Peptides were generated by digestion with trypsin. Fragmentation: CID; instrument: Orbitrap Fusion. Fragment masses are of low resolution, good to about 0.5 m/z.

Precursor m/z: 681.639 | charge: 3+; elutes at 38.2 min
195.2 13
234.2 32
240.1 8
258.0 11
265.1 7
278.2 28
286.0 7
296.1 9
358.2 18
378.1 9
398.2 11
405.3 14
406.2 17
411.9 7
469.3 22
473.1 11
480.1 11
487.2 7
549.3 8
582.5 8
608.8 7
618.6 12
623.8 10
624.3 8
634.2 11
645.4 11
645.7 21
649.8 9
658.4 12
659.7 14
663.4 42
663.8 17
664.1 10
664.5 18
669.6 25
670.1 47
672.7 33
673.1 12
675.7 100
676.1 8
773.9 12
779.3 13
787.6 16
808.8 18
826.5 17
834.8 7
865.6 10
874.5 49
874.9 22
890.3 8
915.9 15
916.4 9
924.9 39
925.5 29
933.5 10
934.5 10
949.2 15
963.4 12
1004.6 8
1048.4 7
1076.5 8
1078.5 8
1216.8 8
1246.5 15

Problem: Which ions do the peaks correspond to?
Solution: b(2) = 195.2, b(3)-H2O = 278.2, b(3) = 296.1, y(3) = 358.2, b(5)-H2O = 480.1, y(4)-H2O = 487.2, y(11)²⁺ = 623.8, b(13)²⁺ = 659.7, parent-H2O³⁺ = 675.7, b(8)-H2O = 779.3, y(15)²⁺ = 808.8, y(7) = 826.5, y(16)²⁺ = 874.5, y(17)²⁺ = 924.9, b(18)²⁺ = 949.2, y(8) = 963.4, y(9) = 1078.5, y(11) = 1246.5

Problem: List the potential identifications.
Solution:
1. GHTMANGQPADHTGYFPNK, probability 99%